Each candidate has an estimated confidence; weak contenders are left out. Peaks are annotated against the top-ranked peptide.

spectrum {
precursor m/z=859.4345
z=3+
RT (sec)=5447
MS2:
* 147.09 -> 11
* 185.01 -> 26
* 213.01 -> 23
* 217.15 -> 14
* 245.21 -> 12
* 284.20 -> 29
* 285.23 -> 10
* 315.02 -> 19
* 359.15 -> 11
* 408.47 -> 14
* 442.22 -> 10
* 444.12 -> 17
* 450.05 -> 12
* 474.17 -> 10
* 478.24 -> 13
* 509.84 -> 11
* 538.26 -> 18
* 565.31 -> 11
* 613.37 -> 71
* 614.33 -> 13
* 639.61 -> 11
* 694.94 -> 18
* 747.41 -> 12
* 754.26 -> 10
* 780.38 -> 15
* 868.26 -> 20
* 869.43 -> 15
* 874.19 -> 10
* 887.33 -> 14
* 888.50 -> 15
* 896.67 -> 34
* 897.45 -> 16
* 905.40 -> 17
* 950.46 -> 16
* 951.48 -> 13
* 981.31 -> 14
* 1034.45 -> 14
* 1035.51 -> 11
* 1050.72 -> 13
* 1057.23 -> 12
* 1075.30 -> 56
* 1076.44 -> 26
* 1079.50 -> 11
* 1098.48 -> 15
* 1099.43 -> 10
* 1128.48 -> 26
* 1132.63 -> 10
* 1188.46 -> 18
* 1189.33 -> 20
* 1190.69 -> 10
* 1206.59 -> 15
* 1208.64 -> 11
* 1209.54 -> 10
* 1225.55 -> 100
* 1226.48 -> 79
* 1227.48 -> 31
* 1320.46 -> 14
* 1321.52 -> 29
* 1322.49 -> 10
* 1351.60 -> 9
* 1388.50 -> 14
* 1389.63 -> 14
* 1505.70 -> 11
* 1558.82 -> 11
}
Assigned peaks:
- 147.09: y1
- 868.26: y7
- 981.31: y8
- 1128.48: y9
- 1225.55: y10
- 613.37: y10(2+)
- 1388.50: y11
- 694.94: y11(2+)
- 1558.82: y13
- 780.38: y13(2+)
- 315.02: b3
- 905.40: b9
- 509.84: b10(2+)
- 1075.30: b11
- 538.26: b11(2+)
- 1188.46: b12
- 1351.60: b13
- 887.33: b9-H2O
- 1206.59: b22-H2O(2+)
- 450.05: a4
- 1076.44: b11 isotope
- 1226.48: y10 isotope
- 1389.63: y11 isotope
ID: PGC[Carbamidomethyl]YPTASALGLYPFIDNHLIEK
Probability: 99%
Alternatives: nothing close
Modifications: carbamidomethylation on C3; Formula: C119H178N28O34S; Mass error: +1.4 ppm; Bond coverage: 10 of 22; From protein: N-acetyl-gamma-glutamyl-phosphate reductase (argC, D6GTX7); Location: 151-173; Cleavage: one end was not made by the enzyme

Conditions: Source organism: Filifactor alocis. The study compares the whole proteomes of a Filifactor alocis reference strain and nine clinical oral isolates by label-free quantification, in triplicate cultures per strain. Strains carrying the RTX toxin gene ftxA are compared with strains lacking it. Recorded for this sample: material: cells; medium: fastidious anaerobe agar; time: 3 days; extract: tryptic digest (PreOmics iST). The protease here was trypsin. The peptide ions were fragmented by HCD; the mass spectrometer was Orbitrap Fusion. Fragment masses are of low resolution, good to about 0.5 m/z.